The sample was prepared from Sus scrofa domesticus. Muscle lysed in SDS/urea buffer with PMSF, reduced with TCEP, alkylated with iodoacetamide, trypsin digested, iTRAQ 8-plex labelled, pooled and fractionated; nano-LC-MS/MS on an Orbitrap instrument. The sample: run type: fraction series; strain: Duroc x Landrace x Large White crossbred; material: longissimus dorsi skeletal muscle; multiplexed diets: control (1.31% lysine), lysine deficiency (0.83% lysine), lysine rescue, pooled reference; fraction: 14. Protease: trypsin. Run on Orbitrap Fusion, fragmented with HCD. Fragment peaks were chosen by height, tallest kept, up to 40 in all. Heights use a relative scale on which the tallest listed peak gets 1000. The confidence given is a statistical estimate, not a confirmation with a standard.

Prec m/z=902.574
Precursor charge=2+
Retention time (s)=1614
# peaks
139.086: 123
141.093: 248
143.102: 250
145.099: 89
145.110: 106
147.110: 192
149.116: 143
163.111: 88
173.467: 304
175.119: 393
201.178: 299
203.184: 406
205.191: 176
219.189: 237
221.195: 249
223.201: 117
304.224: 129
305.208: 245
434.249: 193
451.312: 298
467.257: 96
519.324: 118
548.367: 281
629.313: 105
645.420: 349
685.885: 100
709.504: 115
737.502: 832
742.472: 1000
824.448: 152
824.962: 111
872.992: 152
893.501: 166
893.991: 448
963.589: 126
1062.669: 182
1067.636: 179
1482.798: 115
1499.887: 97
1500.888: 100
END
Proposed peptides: {"(itraq8)-K(itraq8)PEVPPPK(itraq8)": "98%"}
Modified residues: an iTRAQ 8-plex tag on the N-terminus, an iTRAQ 8-plex tag on K1 and an iTRAQ 8-plex tag on K8; Theoretical neutral mass: 1803.1386 Da; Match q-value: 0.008; From protein: Titin (A0A480SN35)
Annotated peaks:
mz,ion
451.312,y1
548.367,y2
645.420,y3
742.472,y4
1067.636,y7
737.502,b1
963.589,b3
1062.669,b4
709.504,a1
305.208,intact tag